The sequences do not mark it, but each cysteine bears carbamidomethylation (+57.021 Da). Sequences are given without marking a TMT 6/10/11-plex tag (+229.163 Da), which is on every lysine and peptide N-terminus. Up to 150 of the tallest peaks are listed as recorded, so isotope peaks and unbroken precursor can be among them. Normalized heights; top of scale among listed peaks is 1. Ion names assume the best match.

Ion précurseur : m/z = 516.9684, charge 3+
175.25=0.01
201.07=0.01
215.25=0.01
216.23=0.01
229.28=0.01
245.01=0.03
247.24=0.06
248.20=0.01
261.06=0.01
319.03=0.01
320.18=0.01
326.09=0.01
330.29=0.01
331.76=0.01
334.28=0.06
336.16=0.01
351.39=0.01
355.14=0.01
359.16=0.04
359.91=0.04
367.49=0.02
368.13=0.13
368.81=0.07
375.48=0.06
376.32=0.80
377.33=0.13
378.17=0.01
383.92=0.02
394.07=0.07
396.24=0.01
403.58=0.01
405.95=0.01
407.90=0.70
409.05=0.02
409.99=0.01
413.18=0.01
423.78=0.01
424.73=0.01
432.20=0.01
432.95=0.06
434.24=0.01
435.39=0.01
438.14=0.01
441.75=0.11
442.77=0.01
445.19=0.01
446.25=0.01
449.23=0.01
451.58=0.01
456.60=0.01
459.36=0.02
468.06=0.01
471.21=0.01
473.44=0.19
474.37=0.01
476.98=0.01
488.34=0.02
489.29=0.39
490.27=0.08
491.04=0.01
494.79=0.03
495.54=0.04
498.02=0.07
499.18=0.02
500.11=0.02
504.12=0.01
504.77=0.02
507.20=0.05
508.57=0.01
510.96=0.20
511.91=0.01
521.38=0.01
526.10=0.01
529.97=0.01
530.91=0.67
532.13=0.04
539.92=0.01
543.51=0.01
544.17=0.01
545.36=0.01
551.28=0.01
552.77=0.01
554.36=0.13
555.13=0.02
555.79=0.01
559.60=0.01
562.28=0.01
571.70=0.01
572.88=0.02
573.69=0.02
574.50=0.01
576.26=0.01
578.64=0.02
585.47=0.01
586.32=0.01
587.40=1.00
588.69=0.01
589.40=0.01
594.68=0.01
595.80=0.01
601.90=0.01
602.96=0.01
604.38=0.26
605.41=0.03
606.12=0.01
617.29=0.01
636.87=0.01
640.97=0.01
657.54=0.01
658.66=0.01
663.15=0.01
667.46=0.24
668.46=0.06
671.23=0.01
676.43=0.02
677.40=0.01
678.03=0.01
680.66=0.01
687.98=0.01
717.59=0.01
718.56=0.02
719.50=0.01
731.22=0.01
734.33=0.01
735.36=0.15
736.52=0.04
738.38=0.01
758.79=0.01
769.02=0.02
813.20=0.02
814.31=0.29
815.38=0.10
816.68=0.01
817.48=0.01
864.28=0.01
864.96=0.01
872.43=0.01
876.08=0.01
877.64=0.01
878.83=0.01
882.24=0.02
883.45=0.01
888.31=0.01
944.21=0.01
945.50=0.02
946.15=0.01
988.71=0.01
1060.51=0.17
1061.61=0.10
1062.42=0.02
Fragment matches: 376.32 y1 +K, 489.29 y2 +L, 604.38 y3 +D, 735.36 y4 +M, 368.13 y4^2+, 441.75 y5^2+ +M[Oxidation], 554.36 b4, 667.46 b5 +L, 334.28 b5^2+, 814.31 b6 +M[Oxidation], 407.90 b6^2+, 473.44 b7^2+ +M, 1060.51 b8 +D, 530.91 b8^2+, 587.40 b9^2+ +L, 510.96 precursor-H2O^3+, 377.33 y1 13C, 490.27 y2 13C, 605.41 y3 13C, 668.46 b5 13C, 736.52 y4 13C, 815.38 b6 13C, 1061.61 b8 13C
Top hit: PGGILM[Oxidation]MDLK
Assignment confidence: 0.99
Modifications: oxidation on M6
Monoisotopic mass: 1547.8821 Da
Precursor error: +0.8 ppm
Share of listed intensity explained: 79%
Bond coverage: 6 of 9
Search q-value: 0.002
Species: Homo sapiens
Neutral mass: 1547.883 Da

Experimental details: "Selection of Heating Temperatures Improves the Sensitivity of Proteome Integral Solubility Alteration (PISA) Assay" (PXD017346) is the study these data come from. Derived from Homo sapiens. Sample conditions: material: cell line lysate. Digestion was done with trypsin. Recorded with CID fragmentation (instrument: Orbitrap Fusion). Fragments were measured at unit resolution, so match them within 0.5 m/z.